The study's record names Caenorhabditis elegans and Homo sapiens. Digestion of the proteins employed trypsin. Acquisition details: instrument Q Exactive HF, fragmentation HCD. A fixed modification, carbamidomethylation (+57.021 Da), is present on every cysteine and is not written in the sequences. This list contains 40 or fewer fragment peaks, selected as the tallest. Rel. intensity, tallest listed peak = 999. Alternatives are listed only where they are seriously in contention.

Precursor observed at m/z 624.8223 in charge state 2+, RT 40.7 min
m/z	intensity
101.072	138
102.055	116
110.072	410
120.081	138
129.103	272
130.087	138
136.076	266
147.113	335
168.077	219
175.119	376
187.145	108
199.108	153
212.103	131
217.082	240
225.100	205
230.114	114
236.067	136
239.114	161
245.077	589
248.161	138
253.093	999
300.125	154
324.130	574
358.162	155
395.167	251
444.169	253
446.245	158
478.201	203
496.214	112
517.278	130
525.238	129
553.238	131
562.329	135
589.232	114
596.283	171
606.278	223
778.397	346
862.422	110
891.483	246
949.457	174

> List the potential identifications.
DEILSEHHIR
Probability: 99%

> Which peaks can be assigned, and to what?
102.055,imm(E)
110.072,imm(H)
175.119,y1
217.082,a2
245.077,b2
358.162,b3
446.245,y7(2+)
778.397,y6
891.483,y7